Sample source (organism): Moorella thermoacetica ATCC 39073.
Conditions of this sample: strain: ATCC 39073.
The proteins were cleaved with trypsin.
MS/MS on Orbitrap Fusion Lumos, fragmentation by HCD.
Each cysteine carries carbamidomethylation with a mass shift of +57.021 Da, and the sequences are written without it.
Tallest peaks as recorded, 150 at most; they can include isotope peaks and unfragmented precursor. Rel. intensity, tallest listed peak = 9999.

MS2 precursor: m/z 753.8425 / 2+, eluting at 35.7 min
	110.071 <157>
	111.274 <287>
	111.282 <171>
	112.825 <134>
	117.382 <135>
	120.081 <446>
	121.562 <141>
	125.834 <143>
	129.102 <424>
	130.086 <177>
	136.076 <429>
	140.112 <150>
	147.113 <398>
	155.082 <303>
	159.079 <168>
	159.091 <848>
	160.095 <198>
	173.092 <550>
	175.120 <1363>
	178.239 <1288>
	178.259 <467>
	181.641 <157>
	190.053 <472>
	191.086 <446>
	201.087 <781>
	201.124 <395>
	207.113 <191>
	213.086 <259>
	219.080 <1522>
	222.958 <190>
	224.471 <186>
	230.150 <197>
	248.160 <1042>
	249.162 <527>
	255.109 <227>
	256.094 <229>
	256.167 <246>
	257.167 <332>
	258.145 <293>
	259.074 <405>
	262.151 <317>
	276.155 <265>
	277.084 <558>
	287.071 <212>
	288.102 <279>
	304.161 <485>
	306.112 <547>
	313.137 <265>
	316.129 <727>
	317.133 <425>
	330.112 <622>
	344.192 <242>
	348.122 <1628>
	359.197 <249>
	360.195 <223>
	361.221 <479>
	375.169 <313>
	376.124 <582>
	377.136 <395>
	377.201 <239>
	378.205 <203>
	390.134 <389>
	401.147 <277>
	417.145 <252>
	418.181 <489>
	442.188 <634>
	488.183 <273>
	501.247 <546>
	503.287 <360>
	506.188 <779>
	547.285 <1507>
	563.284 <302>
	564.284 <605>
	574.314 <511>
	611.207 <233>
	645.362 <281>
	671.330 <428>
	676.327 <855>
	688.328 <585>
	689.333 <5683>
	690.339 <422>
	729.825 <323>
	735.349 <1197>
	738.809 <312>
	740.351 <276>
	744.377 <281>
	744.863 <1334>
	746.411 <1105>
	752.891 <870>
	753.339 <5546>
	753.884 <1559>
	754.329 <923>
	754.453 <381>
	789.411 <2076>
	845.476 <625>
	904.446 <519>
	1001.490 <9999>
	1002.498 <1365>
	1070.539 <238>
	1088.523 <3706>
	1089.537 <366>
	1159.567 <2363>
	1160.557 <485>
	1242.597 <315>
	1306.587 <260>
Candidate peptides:
* AEM[Oxidation]ASPDLEGEVSR (99%)
Modified residues: oxidation on M3; Theoretical neutral mass: 1505.6668 Da; Share of listed intensity explained: 45%; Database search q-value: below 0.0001; Neutral mass: 1505.670 Da; Residues whose order the peaks leave open: A1-E2, G10-E11
Ion assignments:
| m/z | ion |
|---|---|
| 175.120 | y1 |
| 262.151 | y2 |
| 361.221 | y3 |
| 547.285 | y5 |
| 676.327 | y6 |
| 789.411 | y7 |
| 904.446 | y8 |
| 1001.490 | y9 |
| 501.247 | y9++ |
| 1088.523 | y10 |
| 1159.567 | y11 |
| 1306.587 | y12 |
| 201.087 | b2 |
| 348.122 | b3 |
| 506.188 | b5 |
| 344.192 | y3-NH3 |
| 1242.597 | y12-CH4SO |
| 330.112 | b3-H2O |
| 401.147 | b4-H2O |
| 488.183 | b5-H2O |
| 173.092 | a2 |
| 191.086 | internal-M[Oxidation]A-CO |
| 213.086 | internal-PD |
| 219.080 | internal-M[Oxidation]A |
| 259.074 | internal-EM[Oxidation]-H2O |
| 277.084 | internal-EM[Oxidation] |
| 288.102 | internal-M[Oxidation]AS-H2O |
| 306.112 | internal-M[Oxidation]AS |
| 1002.498 | y9 M+1 |